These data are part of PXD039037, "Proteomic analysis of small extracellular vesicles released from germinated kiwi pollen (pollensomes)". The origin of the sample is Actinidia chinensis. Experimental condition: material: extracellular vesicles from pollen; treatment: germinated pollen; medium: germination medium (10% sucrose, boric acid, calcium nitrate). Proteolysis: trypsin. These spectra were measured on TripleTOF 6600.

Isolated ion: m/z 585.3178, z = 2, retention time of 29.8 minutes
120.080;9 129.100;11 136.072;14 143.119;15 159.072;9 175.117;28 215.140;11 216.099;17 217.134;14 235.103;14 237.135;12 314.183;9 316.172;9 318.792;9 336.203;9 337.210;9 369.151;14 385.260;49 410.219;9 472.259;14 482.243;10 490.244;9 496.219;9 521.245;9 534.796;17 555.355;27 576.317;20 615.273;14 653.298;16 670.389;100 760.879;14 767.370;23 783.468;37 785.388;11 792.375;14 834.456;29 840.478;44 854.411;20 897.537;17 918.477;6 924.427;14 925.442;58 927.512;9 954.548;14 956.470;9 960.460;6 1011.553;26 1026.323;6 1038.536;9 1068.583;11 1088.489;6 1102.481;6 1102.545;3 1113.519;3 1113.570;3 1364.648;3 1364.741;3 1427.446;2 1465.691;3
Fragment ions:
m/z 175.12: y1 +R
m/z 385.26: y3 +PL
m/z 555.36: y5 +GL
m/z 670.39: y6 +D
m/z 783.47: y7 +L
m/z 840.48: y8 +G
m/z 954.55: y10 +GG
m/z 1011.55: y11 +G
m/z 1068.58: y12 +G
m/z 534.80: y12^2+
m/z 216.10: b3 +TGG
m/z 615.27: b8
m/z 785.39: b10 +GL
m/z 369.15: b6-18
m/z 482.24: b7-18
m/z 767.37: b10-18
m/z 576.32: precursor-18^2+
What it could be:
* TGGGGGLDGLPLR, 0.99
Mods: none
Chemical formula: C49H84N16O17
Calculated monoisotopic mass: 1168.6200 Da
Precursor error: +0.9 ppm
Bonds covered: 9 of 12
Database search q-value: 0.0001
Source protein: Eukaryotic translation initiation factor 3 subunit C (CEY00_Acc28200, A0A2R6PMN9)
Location: 823-835
Organism: Actinidia chinensis